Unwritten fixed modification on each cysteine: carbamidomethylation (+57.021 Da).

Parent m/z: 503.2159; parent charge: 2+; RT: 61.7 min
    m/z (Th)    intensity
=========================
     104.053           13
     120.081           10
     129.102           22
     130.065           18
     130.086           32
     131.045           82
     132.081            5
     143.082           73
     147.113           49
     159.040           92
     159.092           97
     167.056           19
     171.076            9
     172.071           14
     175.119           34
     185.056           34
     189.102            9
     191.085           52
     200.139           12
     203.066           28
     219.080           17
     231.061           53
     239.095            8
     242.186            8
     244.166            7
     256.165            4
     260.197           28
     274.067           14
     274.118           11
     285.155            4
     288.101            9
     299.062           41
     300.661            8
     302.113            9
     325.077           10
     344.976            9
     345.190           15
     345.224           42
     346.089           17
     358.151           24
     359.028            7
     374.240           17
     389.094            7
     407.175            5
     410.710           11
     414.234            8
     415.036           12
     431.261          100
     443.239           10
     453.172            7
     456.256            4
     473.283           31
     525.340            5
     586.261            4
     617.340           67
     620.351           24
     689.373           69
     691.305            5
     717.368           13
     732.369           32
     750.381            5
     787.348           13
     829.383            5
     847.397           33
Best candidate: [Carbamyl]-DDDWGNIK
Match confidence: 0.99
Calculated monoisotopic mass: 1004.4199 Da
Error: -2.7 ppm
Organism: Homo sapiens
Observed mass: 1004.417 Da
Order not shown by the fragments: none
What each peak is:
ion	m/z
y4	431.261
immonium W	159.092
b1	159.040
a1	131.045
y5	617.340
int(DD)	231.061
y1	147.113
y7	847.397
y6	732.369
y1-NH3	130.086
int(DD-CO)	203.066
y2	260.197
int(WGN)	358.151
y1-H2O	129.102
y3	374.240
b2	274.067
int(GN)	172.071
int(DW-CO)	274.118
int(DW)	302.113
y4-NH3	414.234
y5-NH3^2+	300.661
y2-H2O	242.186
b3	389.094
y7-H2O	829.383
int(GNI)	285.155

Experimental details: Organism(s): Homo sapiens. Sample details: method: Q Exactive. Protease for the digest: trypsin. Peptides were fragmented with HCD.